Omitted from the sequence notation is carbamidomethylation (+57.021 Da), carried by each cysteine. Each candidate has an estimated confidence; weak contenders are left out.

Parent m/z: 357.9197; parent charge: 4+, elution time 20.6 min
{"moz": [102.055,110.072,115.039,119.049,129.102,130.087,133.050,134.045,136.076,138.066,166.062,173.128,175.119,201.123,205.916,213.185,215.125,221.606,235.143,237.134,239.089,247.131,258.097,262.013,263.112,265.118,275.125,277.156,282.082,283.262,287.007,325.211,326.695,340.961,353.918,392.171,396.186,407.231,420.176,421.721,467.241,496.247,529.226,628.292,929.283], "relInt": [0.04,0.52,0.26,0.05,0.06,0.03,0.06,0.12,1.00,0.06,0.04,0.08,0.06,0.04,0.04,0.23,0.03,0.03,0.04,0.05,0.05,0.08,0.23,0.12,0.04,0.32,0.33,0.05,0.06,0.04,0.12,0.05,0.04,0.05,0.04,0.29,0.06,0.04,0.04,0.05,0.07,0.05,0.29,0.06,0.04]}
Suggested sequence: HHYSLYVHGCR (0.99)
Mods: only the fixed ones
Monoisotopic mass: 1427.6517 Da
Precursor mass error: -1.4 ppm
Intensity explained: 63%
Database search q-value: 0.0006
From protein: Calsyntenin-1 (Clstn1, Q9EPL2)
Position in protein: 416-426
Order not shown by the fragments: G9-C10
Assigned peaks:
  110.072 immonium H
  136.076 immonium Y
  138.066 b2(2+)
  173.128 internal SL-CO
  175.119 y1
  201.123 internal SL
  237.134 internal VH
  247.131 a2
  263.112 b4(2+)
  265.118 y4(2+)
  275.125 b2
  277.156 internal LY
  392.171 y3
  396.186 y6(2+)
  420.176 b3-H2O
  496.247 y8(2+)
  529.226 y4
  628.292 y5

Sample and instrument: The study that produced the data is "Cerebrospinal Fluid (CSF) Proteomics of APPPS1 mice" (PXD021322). Origin (species): Mus musculus. The protease used was trypsin. Acquired on Q Exactive with HCD.